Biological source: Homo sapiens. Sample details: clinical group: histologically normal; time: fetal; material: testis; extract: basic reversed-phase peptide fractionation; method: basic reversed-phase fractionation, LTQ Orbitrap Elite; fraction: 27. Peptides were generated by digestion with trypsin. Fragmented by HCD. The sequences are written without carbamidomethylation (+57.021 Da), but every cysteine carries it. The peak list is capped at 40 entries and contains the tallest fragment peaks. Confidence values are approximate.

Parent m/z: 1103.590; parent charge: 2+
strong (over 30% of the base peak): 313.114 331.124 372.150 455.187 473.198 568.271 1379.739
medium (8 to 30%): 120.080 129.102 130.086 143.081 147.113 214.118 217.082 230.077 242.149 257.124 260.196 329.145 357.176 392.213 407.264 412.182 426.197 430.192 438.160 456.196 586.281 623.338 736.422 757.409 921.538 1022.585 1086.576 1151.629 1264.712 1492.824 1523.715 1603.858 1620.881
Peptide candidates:
1) (+43.01)-VNDTIQIDLETGKITDFIK | 0.99
PTMs: carbamylation on the N-terminus
From protein: Small ribosomal subunit protein eS4, X isoform (RPS4X, P62701)
Location: 156-174
Organism: Homo sapiens
Precursor neutral mass: 2205.165 Da
Order not shown by the fragments: G12-K13, T15-D16
Explained peaks:
y1 147.113
y2 260.196
y3 407.264
y5 623.338
y6 736.422
y8 921.538
y9 1022.585
y10 1151.629
y11 1264.712
y12 1379.739
y13 1492.824
y14 1620.881
b1 143.081
b2 257.124
b3 372.150
b4 473.198
b5 586.281
y1-H2O 129.102
y1-NH3 130.086
y14-NH3 1603.858
b4-H2O 455.187
b5-H2O 568.271
int(DT) 217.082
int(ND) 230.077
int(IQ) 242.149
int(NDT-H2O) 313.114
int(NDT) 331.124
int(QID) 357.176
immonium F 120.080